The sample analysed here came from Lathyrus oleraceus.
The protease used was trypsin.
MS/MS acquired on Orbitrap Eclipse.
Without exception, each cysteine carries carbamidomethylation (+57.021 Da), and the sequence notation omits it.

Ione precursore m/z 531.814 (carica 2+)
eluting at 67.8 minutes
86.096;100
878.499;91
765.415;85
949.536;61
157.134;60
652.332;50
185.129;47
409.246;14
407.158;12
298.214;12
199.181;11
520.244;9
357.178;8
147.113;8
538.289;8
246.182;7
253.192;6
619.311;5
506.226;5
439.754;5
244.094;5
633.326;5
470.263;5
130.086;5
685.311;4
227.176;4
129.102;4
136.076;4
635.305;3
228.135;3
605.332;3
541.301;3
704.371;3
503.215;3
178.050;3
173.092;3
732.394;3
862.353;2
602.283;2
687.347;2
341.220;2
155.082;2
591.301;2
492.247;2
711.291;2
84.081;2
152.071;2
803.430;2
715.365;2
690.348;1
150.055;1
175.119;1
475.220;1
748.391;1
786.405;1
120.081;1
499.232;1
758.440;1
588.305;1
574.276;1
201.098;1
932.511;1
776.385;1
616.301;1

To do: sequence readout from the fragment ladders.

Precursor at m/z 531.814 and 2+, hence neutral mass 1061.613 Da.

y ladder, starting at 19.018 for water plus a proton, read from the C-terminus:
y1 147.113: +128.095 = K
y2 246.182: +99.069 = V
y3 409.246: +163.064 = Y
y4 538.289: +129.043 = E
y5 652.332: +114.043 = N
y6 765.415: +113.083 = L/I
y7 878.499: +113.084 = L/I
y8 949.536: +71.037 = A
From the last y ion up to MH+: 113.08 = L/I

b ions read from the N-terminal end; the starting point is a proton (1.007):
b2 185.129: +184.122 = a mass that would fit A + L/I
b3 298.214: +113.085 = L/I

The match is IAILNEYVK (calculated mass 1061.612 Da). The masses do not tell L from I, so that choice is not read from the ladders.

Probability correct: 99%
Peak annotations:
84.081 imm. K-NH3
86.096 imm. L/I
129.102 y1-H2O
130.086 y1-NH3
136.076 imm. Y
147.113 y1
157.134 a2
185.129 b2
199.181 IL-CO internal
227.176 IL internal
228.135 LN internal
244.094 NE internal
246.182 y2
298.214 b3
341.220 ILN internal
357.178 LNE internal
407.158 NEY internal
409.246 y3
439.754 y7^2
470.263 ILNE internal
506.226 NEYV internal
520.244 LNEY internal
538.289 y4
635.305 y5-NH3
652.332 y5
748.391 y6-NH3
765.415 y6
878.499 y7
932.511 y8-NH3
949.536 y8